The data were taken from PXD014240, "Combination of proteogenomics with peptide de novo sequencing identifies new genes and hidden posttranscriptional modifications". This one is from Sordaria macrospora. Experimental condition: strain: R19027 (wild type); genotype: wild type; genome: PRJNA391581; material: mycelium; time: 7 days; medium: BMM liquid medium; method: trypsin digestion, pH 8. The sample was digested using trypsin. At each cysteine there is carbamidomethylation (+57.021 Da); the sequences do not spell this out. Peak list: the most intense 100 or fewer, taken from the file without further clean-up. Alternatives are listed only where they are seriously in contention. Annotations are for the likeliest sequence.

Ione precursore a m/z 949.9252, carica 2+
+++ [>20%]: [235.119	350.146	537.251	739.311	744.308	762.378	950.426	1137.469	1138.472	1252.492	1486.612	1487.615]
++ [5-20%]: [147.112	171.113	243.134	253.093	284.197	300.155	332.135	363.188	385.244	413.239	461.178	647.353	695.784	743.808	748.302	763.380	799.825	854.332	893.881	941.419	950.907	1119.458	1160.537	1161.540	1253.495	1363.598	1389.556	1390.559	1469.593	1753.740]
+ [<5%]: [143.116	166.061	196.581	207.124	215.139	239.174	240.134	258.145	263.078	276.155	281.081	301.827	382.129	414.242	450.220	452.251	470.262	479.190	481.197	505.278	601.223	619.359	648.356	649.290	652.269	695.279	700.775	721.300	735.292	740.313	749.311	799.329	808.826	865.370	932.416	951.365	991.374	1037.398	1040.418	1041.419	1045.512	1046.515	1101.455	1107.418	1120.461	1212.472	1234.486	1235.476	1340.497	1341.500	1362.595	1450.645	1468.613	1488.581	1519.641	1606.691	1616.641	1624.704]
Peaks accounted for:
- y1, 147.112
- y2, 276.155
- y3, 363.188
- y4, 450.220
- y5, 537.251
- y7, 739.311
- y8, 854.332
- y9, 1040.418
- y10, 1137.469
- y11, 1252.492
- y12, 1389.556
- y12^2, 695.279
- y13, 1486.612
- y13^2, 743.808
- b2, 171.113
- b3, 284.197
- b4, 413.239
- b6, 647.353
- b7, 762.378
- b9, 1045.512
- b10, 1160.537
- b12, 1362.595
- y2-18, 258.145
- y7-18, 721.300
- y10-18, 1119.458
- y11-18, 1234.486
- y11-17, 1235.476
- y13-17, 1469.593
- y13-17^2, 735.292
- y14-18^2, 799.329
- a2, 143.116
- a4, 385.244
- a6, 619.359
- p-17^2, 941.419
- int. PH-28, 207.124
- int. IE-28, 215.139
- int. PH, 235.119
- int. IE, 243.134
- int. HD, 253.093
- int. GIE, 300.155
- int. PHD, 350.146
- int. EPHD, 479.190
- int. PWDSD, 601.223
- int. PHDPWD, 748.302
- b4 13C, 414.242
- b6 13C, 648.356
- y7 13C, 740.313
- int. PHDPWD 13C, 749.311
- b7 13C, 763.380
- y9 13C, 1041.419
- b9 13C, 1046.515
- y10-18 13C, 1120.461
- y10 13C, 1138.472
- b10 13C, 1161.540
- y11 13C, 1253.495
- b12 13C, 1363.598
- y12 13C, 1390.559
- y13 13C, 1487.615
Ranked matches:
- IGIEPHDPWDSDSSSEK, confident, 99%
Modified residues: none | Molecular formula: C81H119N21O32 | Calculated mass: 1897.8330 Da | Mass error: +1.5 ppm | Backbone bonds with an ion: 14 of 16 | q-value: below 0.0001 | Protein match: Adhesin domain-containing protein (SMACR_02321, A0A8S8ZZW6) | Location: 593-609 | Protein's organism: Sordaria macrospora